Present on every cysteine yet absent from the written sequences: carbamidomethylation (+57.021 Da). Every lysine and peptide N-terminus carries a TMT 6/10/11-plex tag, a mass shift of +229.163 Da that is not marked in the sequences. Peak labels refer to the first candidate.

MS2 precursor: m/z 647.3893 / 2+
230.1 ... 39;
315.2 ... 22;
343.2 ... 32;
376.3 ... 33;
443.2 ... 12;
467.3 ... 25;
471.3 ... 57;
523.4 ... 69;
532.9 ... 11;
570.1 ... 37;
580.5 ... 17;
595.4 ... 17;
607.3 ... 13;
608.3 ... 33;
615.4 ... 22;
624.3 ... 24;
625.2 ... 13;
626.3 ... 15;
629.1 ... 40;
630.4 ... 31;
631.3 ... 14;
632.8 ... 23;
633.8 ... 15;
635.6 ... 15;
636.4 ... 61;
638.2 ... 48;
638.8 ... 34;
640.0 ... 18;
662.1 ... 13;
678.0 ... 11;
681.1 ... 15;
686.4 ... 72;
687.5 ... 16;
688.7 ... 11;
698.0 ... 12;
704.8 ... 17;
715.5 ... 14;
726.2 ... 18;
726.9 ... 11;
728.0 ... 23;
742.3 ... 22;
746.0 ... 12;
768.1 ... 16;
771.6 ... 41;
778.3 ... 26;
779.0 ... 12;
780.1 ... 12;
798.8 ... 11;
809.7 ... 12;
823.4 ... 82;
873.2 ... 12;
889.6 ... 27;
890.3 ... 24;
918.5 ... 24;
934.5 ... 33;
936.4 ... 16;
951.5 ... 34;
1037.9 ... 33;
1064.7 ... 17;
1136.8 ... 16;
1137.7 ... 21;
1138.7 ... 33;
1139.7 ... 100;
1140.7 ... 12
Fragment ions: 376.3 y1, 471.3 b3, 523.4 y2, 608.3 b4, 638.2 p-H2O^2, 686.4 y3, 687.5 y3 13C, 771.6 b5, 823.4 y4, 918.5 b6, 936.4 y5
Peptide call: AGLHYFK
Certainty: 0.95
PTMs: only the fixed ones; Molecular formula: C57[13C]8H98N12[15N]2O13; Calculated monoisotopic mass: 1292.7647 Da; Error: -0.5 ppm; Share of listed intensity explained: 29%; Bonds covered: 5 of 6; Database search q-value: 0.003; Source protein: Protein FAM135A (FAM135A, Q9P2D6); Residues: 1409-1415; Order not shown by the fragments: A1-G2

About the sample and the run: Origin (species): Homo sapiens. Digest: trypsin. Run on Orbitrap Fusion, fragmented with CID. The fragment scans are low resolution (about ±0.5 m/z).